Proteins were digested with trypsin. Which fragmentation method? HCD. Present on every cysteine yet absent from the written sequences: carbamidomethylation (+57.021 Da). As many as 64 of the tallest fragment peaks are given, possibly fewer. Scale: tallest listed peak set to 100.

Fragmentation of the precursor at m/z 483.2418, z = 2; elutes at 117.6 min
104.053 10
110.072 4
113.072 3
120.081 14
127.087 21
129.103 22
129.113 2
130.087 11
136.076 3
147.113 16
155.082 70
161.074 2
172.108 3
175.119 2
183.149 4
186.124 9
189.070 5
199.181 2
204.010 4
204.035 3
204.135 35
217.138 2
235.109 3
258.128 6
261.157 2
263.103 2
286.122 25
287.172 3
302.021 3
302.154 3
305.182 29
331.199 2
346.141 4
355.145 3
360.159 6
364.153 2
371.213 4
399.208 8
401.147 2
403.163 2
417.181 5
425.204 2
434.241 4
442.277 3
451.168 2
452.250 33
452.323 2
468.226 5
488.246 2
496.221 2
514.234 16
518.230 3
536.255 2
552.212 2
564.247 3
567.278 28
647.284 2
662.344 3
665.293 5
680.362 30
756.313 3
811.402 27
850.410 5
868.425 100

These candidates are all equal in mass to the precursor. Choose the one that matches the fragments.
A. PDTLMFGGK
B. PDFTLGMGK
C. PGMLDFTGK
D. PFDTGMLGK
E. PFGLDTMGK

Result: C, PGMLDFTGK. The counts of b and y ions that match are 4 for A, 4 for B, 12 for C, 5 for D and 4 for E.

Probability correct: 0.99
Identified fragments: 104.05 -> immonium M, 120.08 -> immonium F, 127.09 -> a2+, 129.10 -> y1-H2O+, 130.09 -> y1-NH3+, 147.11 -> y1+, 155.08 -> b2+, 161.07 -> GM-CO internal, 186.12 -> y2-H2O+, 189.07 -> GM internal, 204.14 -> y2+, 235.11 -> DF-CO internal, 258.13 -> a3+, 263.10 -> DF internal, 286.12 -> b3+, 287.17 -> y3-H2O+, 302.15 -> GML internal, 305.18 -> y3+, 346.14 -> DFT-H2O internal, 360.16 -> MLD internal, 364.15 -> DFT internal, 371.21 -> a4+, 399.21 -> b4+, 417.18 -> GMLD internal, 434.24 -> y4-H2O+, 452.25 -> y4+, 496.22 -> b5-H2O+, 514.23 -> b5+, 567.28 -> y5+, 680.36 -> y6+, 811.40 -> y7+, 850.41 -> y8-H2O+, 868.43 -> y8+